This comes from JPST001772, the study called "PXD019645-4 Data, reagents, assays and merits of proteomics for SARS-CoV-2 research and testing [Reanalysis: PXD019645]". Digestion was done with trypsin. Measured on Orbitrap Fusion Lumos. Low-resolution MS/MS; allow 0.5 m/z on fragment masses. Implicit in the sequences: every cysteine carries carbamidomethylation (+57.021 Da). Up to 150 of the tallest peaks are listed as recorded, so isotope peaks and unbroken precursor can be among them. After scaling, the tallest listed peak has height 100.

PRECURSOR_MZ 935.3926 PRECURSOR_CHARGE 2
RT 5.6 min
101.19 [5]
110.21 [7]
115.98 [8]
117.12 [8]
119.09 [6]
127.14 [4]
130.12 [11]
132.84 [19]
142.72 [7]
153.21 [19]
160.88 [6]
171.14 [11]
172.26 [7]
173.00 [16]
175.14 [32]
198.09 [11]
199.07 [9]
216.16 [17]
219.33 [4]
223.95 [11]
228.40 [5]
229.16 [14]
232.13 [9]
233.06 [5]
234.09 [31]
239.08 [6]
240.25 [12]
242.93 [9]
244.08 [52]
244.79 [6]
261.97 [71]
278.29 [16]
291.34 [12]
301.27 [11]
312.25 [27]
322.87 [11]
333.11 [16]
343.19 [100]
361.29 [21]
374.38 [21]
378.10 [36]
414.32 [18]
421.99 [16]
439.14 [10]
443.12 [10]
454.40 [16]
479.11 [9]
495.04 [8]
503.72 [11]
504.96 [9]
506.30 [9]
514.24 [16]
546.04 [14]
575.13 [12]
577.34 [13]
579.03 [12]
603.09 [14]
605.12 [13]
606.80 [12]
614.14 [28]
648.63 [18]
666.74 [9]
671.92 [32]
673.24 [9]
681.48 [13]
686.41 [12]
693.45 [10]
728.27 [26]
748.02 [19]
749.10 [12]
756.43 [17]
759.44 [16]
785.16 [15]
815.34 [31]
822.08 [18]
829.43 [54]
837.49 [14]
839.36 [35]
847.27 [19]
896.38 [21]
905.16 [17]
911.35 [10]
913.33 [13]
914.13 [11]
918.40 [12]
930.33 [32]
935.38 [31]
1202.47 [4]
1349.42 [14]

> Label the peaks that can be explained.
175.14 is y1, 312.25 is y2, 443.12 is y3, 614.14 is y5, 728.27 is y6, 829.43 is y7, 930.33 is y8, 1349.42 is y12, 261.97 is b2, 361.29 is b3, 913.33 is y8-NH3, 244.08 is b2-H2O, 343.19 is b3-H2O, 132.84 is a1, 234.09 is a2, 333.11 is a3, 110.21 is imm(H)

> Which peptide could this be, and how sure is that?
CTVCGQSFTTNGNMHR (near certain)

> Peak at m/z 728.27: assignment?
The peak at m/z 728.27 is assigned to y6, which represents the last 6 residues (NGNMHR), charge 1+.